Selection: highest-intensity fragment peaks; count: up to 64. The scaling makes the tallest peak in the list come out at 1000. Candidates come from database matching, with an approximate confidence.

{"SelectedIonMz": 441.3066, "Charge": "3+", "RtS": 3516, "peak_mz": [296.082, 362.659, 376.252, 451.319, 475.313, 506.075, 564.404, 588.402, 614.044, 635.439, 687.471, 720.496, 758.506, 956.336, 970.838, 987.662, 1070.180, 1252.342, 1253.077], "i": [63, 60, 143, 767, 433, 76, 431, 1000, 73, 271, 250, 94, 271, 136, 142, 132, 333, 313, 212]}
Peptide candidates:
1) (+304.21)-AVLVALK(+304.21) (0.99)
Mods: a TMTpro tag on the N-terminus and a TMTpro tag on K7
Formula: C50[13C]14H114N10[15N]4O14
Calculated mass: 1320.8990 Da
Precursor error: -0.8 ppm
Backbone bonds with an ion: 6 of 6
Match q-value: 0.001
Order taken from the database: none
Annotated peaks: 376.25 b1 | 451.32 y1 | 475.31 b2 | 564.40 y2 | 588.40 b3 | 635.44 y3 | 687.47 b4 | 758.51 b5

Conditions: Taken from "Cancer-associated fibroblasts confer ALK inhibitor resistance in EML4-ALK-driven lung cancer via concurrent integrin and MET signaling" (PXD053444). The sample analysed here came from Homo sapiens. Experimental condition: run type: fraction series; extract: whole proteome (no phospho-enrichment); tmt channels: vehicle (DMSO) or ALK inhibitor (AL1), monoculture or coculture with fibroblasts, 4 replicates each; fraction: 05. Protease used: trypsin. The mass spectrometer was Q Exactive.